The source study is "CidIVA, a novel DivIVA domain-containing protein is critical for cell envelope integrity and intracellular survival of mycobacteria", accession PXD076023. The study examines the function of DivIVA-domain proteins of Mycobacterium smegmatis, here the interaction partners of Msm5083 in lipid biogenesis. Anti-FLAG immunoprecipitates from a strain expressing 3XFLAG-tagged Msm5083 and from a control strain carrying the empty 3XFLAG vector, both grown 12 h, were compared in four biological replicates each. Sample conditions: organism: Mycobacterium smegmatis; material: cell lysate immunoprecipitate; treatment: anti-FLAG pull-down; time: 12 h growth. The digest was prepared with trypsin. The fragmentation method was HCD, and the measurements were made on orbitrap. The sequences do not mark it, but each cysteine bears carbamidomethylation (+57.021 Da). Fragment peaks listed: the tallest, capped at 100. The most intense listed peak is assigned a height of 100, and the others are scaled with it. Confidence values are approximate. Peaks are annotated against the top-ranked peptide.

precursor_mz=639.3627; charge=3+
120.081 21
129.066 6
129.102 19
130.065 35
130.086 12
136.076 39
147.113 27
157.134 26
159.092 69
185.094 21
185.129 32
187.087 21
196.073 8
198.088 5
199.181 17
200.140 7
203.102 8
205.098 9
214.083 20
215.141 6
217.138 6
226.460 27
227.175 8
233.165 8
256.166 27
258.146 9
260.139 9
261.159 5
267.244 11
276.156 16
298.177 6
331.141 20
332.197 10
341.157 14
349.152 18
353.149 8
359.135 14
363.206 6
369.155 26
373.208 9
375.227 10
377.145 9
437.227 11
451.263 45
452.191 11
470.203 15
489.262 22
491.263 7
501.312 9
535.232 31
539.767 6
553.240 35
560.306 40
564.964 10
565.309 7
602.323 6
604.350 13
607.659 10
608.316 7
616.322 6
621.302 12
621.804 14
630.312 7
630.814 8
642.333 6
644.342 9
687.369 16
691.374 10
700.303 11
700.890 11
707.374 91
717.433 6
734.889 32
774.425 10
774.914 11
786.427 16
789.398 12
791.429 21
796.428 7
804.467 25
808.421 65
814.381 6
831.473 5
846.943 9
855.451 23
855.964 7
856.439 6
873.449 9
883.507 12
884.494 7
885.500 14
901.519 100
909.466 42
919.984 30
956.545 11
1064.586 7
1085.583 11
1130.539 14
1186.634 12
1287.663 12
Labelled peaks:
120.08  imm F
129.10  y1-H2O
130.09  y1-NH3
147.11  y1
157.13  a2
185.13  b2
256.17  b3
258.15  y2-H2O
276.16  y2
373.21  y3
501.31  y4
616.32  y5
644.34  y12^2
687.37  y6
700.89  y13^2
774.43  y14^2
786.43  y7
885.50  y8
956.55  y9
1085.58  y10
1186.63  y11
1287.66  y12
Candidate sequences:
1) IAALFLTTEAVVADKPEK - firm
Molecular formula: C88H146N20O27
Precursor mass error: -0.2 ppm
Bond coverage: 16 of 17
Residues the ladder does not order: I1-A2